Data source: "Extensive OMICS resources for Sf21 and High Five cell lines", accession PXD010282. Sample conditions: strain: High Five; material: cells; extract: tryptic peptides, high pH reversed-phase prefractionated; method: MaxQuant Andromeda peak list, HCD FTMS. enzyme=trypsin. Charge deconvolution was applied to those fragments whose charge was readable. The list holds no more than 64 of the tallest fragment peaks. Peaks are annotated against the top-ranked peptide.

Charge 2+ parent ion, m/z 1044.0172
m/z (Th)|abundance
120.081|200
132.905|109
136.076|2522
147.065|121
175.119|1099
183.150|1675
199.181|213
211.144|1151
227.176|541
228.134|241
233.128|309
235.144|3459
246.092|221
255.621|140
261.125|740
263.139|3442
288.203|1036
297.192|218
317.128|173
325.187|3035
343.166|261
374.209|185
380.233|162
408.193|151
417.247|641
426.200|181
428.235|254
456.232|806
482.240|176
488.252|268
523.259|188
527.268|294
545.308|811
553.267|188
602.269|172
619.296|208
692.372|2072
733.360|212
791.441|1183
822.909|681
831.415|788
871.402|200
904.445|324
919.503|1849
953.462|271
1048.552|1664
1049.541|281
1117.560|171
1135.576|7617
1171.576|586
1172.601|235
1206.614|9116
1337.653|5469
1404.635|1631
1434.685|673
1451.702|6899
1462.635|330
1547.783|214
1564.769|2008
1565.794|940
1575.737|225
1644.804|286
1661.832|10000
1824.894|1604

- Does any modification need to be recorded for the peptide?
  Negative.

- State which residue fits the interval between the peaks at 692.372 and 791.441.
  Gap 99.069: valine (V), residue mass 99.068.

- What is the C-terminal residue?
  R (arginine).

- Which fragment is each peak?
  y1 at 175.119, y2 at 288.203, y3 at 417.247, y4 at 545.308, y5 at 692.372, y6 at 791.441, y7 at 919.503, y8 at 1048.552, y9 at 1135.576, y10 at 1206.614, y11 at 1337.653, y12 at 1451.702, y13 at 1564.769, y14 at 1661.832, y14++ at 831.415, y15 at 1824.894, b2 at 263.139, b3 at 426.200, b4 at 523.259, y9-H2O at 1117.560, y14-NH3 at 1644.804, y14-NH3++ at 822.909, y15-NH3++ at 904.445, b3-H2O at 408.193, b6-NH3 at 733.360, a2 at 235.144, internal PL-CO at 183.150, internal PL at 211.144, internal LN at 228.134, internal YP-CO at 233.128, internal NM at 246.092, internal YP at 261.125, internal NMA at 317.128, internal PLN at 325.187, internal YPL at 374.209, internal YPLN at 488.252, internal PLNMA at 527.268, immonium F at 120.081, immonium Y at 136.076

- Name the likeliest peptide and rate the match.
  YVYPLNMASEQVFQELR (confidence 99%)

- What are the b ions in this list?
  b2, b3 and b4.